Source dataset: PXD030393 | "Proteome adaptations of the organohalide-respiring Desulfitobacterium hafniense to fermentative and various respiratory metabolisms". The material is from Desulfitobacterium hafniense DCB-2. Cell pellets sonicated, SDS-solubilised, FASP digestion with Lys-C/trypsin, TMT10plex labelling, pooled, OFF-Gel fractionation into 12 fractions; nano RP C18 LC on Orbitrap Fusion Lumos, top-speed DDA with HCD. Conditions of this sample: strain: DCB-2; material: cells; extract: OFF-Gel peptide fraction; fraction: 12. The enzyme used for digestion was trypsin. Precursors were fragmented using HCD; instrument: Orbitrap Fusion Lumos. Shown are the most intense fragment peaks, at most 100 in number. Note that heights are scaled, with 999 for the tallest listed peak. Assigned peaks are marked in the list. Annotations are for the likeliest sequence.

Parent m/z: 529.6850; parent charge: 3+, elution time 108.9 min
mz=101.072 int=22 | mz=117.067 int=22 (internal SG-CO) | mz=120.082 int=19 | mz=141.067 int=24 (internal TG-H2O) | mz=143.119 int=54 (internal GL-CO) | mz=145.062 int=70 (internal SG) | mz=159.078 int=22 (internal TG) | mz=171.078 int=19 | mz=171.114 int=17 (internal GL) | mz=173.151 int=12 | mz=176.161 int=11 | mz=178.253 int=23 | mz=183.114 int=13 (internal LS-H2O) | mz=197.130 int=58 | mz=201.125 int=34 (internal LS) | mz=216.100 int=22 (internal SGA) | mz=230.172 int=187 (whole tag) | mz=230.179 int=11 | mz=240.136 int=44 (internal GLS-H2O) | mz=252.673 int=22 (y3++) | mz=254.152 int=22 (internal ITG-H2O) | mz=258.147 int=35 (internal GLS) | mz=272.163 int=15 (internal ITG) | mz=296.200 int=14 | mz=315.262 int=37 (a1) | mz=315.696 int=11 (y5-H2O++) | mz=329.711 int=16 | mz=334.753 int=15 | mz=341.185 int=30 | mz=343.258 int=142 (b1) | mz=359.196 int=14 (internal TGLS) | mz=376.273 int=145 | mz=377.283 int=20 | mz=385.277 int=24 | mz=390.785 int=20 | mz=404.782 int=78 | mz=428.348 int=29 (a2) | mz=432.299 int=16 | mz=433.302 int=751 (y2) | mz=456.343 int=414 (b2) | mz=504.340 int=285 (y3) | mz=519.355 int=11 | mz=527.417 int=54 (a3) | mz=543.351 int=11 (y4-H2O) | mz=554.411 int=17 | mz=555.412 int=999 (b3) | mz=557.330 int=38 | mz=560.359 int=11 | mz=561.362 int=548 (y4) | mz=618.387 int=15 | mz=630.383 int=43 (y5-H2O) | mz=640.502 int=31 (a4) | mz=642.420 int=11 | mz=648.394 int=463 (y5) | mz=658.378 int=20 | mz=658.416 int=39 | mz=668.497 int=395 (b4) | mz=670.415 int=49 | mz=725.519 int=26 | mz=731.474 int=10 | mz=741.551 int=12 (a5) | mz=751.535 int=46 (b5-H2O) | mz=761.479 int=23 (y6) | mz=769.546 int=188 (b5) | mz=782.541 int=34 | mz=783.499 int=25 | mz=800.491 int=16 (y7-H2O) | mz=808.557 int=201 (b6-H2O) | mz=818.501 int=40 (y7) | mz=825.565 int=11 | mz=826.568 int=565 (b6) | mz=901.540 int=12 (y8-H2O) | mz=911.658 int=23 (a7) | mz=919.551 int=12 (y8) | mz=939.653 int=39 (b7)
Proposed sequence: [TMT6plex]-LLVITGLSGAGK[TMT6plex] (firm)
Modified residues: a TMT 6/10/11-plex tag on the N-terminus and a TMT 6/10/11-plex tag on K12; Monoisotopic mass: 1586.0173 Da; Mass error: +10.0 ppm; Intensity explained: 87%; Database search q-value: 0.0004; Protein match: Nucleotide-binding protein Dhaf_4722 (Dhaf_4722, B8FYW5); Taxon: Desulfitobacterium hafniense; Residues the ladder does not order: G11-K12